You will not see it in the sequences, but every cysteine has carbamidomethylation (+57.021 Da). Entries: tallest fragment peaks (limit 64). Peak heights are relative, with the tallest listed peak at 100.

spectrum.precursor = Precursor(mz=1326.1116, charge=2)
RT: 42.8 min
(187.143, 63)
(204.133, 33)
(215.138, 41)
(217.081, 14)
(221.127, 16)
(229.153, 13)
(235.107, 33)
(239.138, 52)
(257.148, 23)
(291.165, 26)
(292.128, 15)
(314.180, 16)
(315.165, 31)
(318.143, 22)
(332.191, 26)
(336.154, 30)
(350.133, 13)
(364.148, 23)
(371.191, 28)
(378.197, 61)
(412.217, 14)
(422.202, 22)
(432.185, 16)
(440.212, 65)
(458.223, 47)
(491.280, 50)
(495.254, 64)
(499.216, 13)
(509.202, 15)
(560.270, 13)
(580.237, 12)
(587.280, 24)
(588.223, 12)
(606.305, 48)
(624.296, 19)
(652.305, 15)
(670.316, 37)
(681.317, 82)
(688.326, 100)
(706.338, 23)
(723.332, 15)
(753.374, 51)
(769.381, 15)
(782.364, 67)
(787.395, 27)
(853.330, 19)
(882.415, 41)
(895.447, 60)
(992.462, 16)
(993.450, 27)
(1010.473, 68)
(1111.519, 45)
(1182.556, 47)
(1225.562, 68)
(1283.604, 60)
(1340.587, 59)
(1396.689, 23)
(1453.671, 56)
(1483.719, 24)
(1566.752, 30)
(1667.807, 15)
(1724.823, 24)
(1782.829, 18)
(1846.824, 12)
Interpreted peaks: 204.133 y2 +GK, 332.191 y3 +Q, 495.254 y4 +Y, 624.296 y5 +E, 681.317 y6 +G, 782.364 y7 +T, 895.447 y8 +L, 1010.473 y9 +D, 1111.519 y10 +T, 1182.556 y11 +A, 1283.604 y12 +T, 1396.689 y13 +L, 1483.719 y14 +S, 1846.824 y17 +DM(+15.99)T, 257.148 b2 +(+42.01)-LT, 371.191 b4 +GG, 458.223 b5 +S, 706.338 b7 +FT, 314.180 y3-H2O, 315.165 y3-NH3, 992.462 y9-H2O, 993.450 y9-NH3, 1566.752 y15-H2O, 1667.807 y16-CH4SO, 1782.829 y17-CH4SO, 239.138 b2-H2O, 440.212 b5-H2O, 587.280 b6-H2O, 688.326 b7-H2O, 787.395 b8-H2O, 229.153 a2, 187.143 internal-LT-CO, 215.138 internal-LT, 217.081 internal-TD, 235.107 internal-SF, 292.128 internal-YQ, 318.143 internal-SFT-H2O, 336.154 internal-SFT, 350.133 internal-GEY
Proposed sequence: (+42.01)-LTGGSFTVDM(+15.99)TSLTATDLTGEYQGK, probable, 90%
Modified residues: acetylation on the N-terminus and oxidation on M10
Molecular formula: C113H179N27O44S
Theoretical neutral mass: 2650.2320 Da
Precursor error: -8.8 ppm
Explained intensity: 66%
Cleavages seen: 18 of 24
Protein match: Lipid/polyisoprenoid-binding YceI-like domain-containing protein (Fjoh_4888, A5FA81)
Residues whose order the peaks leave open: L1-T2, F6-T7, D9-T11, G24-K25

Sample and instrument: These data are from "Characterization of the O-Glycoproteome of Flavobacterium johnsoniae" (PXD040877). Species sampled: Flavobacterium johnsoniae UW101. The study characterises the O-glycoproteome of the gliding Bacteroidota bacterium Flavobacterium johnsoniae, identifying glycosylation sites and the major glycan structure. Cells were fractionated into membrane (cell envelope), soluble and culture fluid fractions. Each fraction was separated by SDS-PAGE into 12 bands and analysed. Sample conditions: strain: UW101; material: soluble fraction; extract: SDS-PAGE gel bands, trypsin digest. The digesting enzyme was trypsin. Source instrument: Orbitrap Fusion Lumos.